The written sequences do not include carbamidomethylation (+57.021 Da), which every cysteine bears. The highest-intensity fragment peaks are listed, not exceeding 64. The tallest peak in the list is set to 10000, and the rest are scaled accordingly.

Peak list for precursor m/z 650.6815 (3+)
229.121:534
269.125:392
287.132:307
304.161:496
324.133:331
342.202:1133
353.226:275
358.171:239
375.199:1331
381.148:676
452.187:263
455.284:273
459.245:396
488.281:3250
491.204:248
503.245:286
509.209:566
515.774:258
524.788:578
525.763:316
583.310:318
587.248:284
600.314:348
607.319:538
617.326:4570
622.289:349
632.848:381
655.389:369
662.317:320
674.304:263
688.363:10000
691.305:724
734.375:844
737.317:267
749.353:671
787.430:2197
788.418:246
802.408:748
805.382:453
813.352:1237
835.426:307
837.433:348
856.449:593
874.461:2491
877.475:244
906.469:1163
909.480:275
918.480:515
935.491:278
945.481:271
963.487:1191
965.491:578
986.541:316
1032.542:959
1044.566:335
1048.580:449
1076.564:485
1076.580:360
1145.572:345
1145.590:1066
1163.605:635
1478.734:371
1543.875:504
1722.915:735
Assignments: 304.161 y2 | 375.199 y3 | 488.281 y4 | 617.326 y5 | 688.363 y6 | 787.430 y7 | 874.461 y8 | 1044.566 y10 | 229.121 b2 | 342.202 b3 | 455.284 b4 | 835.426 b7 | 906.469 b8 | 963.487 b9 | 1076.580 b10 | 1163.605 b11 | 788.418 b15(2+) | 287.132 y2-NH3 | 358.171 y3-NH3 | 856.449 y8-H2O | 1478.734 y14-NH3 | 945.481 b9-H2O | 1145.590 b11-H2O | 935.491 a9 | 1048.580 a10 | 381.148 int QHD | 452.187 int QHDA
Sequence: LDLIQHDAGLSVAEIAER
Conf.: 99%
Other contenders: nothing close
Chemical formula: C84H140N24O29
Monoisotopic mass: 1949.0218 Da
Cleavages seen: 13 of 17
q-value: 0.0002
Protein: Lrp-family transcriptional regulator (CCNA_03281, A0A0H3CCW8)
Cleavage: one end was not made by the enzyme
Order not shown by the fragments: L1-D2, Q5-D7, E17-R18

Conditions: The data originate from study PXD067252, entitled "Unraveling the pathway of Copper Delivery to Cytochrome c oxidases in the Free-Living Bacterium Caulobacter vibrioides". The material is from Caulobacter vibrioides NA1000. Proteolysis was carried out with trypsin. Mass spectrometer used: timsTOF Pro.